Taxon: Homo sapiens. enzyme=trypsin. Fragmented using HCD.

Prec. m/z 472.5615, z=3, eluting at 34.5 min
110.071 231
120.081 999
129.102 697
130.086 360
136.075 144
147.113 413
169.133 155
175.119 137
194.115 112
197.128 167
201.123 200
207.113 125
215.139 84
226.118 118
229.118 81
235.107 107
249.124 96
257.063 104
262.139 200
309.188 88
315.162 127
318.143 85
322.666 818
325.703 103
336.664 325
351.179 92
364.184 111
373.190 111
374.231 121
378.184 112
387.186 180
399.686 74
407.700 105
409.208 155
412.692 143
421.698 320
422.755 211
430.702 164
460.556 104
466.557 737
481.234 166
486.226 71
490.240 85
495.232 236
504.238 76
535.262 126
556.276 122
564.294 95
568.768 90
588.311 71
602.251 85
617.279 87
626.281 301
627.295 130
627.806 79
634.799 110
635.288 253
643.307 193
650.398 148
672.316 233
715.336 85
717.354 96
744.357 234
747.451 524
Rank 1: FSRSGHTSFFDK (0.99)
Precursor error: -0.2 ppm | Share of listed intensity explained: 57% | Source protein: Nuclear distribution protein nudE-like 1 (NDEL1, Q9GZM8) | Residues: 303-314
Ion assignments: imm(H) at 110.071, imm(F) at 120.081, y1-H2O at 129.102, y1-NH3 at 130.086, y1 at 147.113, a2 at 207.113, b2 at 235.107, y2 at 262.139, b6²⁺ at 336.664, b7-H2O²⁺ at 378.184, b7²⁺ at 387.186, y3 at 409.208, b8-H2O²⁺ at 421.698, b8²⁺ at 430.702, precursor-H2O³⁺ at 466.557, b9-H2O²⁺ at 495.232, b9²⁺ at 504.238, b5 at 535.262, y4 at 556.276, b10-H2O²⁺ at 568.768, y5-NH3 at 626.281, y11²⁺ at 634.799, b11²⁺ at 635.288, y5 at 643.307, b6 at 672.316, y6 at 744.357